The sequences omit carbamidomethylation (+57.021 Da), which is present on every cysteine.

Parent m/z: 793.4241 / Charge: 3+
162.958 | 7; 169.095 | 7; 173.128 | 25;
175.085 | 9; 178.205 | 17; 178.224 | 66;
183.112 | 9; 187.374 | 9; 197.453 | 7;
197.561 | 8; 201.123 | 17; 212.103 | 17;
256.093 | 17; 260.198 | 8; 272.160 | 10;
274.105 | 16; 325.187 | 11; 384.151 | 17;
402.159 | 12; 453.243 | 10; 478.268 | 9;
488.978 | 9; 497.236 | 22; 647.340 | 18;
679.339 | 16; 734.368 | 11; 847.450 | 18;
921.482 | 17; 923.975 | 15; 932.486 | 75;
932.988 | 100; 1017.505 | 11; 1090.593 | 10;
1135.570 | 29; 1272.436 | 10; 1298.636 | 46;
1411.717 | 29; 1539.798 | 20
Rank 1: TVALDGTLFQK[GG]SGVISGGASDLK (0.90)
Molecular formula: C103H172N28O36
Mass error: +0.7 ppm
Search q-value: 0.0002
Measured neutral mass: 2377.250 Da
Order not shown by the fragments: T1-V2, L4-V14, G17-D21, L22-K23
Fragment matches:
162.958 | 7 <?>; 169.095 | 7 <?>; 173.128 | 25 <a(2)>;
175.085 | 9 <?>; 178.205 | 17 <?>; 178.224 | 66 <?>;
183.112 | 9 <b(2)-H2O>; 187.374 | 9 <?>; 197.453 | 7 <?>;
197.561 | 8 <?>; 201.123 | 17 <b(2)>; 212.103 | 17 <?>;
256.093 | 17 <?>; 260.198 | 8 <y(2)>; 272.160 | 10 <b(3)>;
274.105 | 16 <?>; 325.187 | 11 <?>; 384.151 | 17 <?>;
402.159 | 12 <?>; 453.243 | 10 <?>; 478.268 | 9 <?>;
488.978 | 9 <?>; 497.236 | 22 <?>; 647.340 | 18 <y(7)>;
679.339 | 16 <?>; 734.368 | 11 <y(8)>; 847.450 | 18 <y(9)>;
921.482 | 17 <?>; 923.975 | 15 <?>; 932.486 | 75 <?>;
932.988 | 100 <?>; 1017.505 | 11 <?>; 1090.593 | 10 <?>;
1135.570 | 29 <?>; 1272.436 | 10 <?>; 1298.636 | 46 <?>;
1411.717 | 29 <?>; 1539.798 | 20 <?>

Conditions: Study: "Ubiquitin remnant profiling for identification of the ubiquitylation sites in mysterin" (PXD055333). Sampled organism(s): Homo sapiens. The sample: strain: HEK293T; material: cells; genotype: mysterin ATPase mutant (K2426A/K2775A) overexpression; extract: K-ε-GG ubiquitin remnant peptide enrichment. Cleavage enzyme: trypsin. Setup: Orbitrap Fusion Lumos, HCD.